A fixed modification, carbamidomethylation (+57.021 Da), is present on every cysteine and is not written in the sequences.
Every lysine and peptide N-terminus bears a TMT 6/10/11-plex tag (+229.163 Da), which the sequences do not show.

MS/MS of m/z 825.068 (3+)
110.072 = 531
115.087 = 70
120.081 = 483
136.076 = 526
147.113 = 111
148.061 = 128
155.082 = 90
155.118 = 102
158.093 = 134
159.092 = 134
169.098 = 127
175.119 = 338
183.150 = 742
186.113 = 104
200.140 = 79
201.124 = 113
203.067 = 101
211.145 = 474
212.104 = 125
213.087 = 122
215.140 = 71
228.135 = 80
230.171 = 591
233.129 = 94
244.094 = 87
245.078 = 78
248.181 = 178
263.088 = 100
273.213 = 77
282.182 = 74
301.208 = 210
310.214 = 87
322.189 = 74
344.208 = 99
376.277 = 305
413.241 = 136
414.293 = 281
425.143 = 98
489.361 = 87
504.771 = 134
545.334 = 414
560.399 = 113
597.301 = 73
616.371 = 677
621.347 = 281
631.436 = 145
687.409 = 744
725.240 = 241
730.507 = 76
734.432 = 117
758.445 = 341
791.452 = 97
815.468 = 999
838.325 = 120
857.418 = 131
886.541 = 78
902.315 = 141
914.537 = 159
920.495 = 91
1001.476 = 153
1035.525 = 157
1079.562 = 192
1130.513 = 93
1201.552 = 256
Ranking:
1. AIMAAAGVPIINGYHGDDQSDE (almost certain, 99%)
Mods: only the fixed ones | Formula: C103[13C]4H166N27[15N]O37S | Calculated mass: 2472.1794 Da | Share of listed intensity explained: 58% | Backbone bonds with an ion: 11 of 21 | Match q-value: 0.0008 | Protein match: GM14617p (Mccc1, Q9V9T5) | Position in protein: 146-167 | Organism: Drosophila melanogaster | Precursor neutral mass: 2472.182 Da | Peptide ends: one end was not made by the enzyme | Order not shown by the fragments: P9-Y14, H15-S20
Peak identities:
110.072 H immonium
136.076 Y immonium
148.061 y1
183.150 internal PI-CO
200.140 internal IN-CO
203.067 internal SD
211.145 internal PI
228.135 internal IN
230.171 whole tag
244.094 internal DQ
245.078 y2-H2O
263.088 y2
273.213 a1
301.208 b1
310.214 internal VPI
414.293 b2
425.143 internal HGDD
545.334 b3
616.371 b4
687.409 b5
758.445 b6
815.468 b7
886.541 a8
902.315 y8
914.537 b8

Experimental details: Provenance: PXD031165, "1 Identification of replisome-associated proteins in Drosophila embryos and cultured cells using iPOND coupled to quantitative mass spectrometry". Sample origin: Drosophila melanogaster. Protein cleavage by trypsin. Fragmentation method: HCD.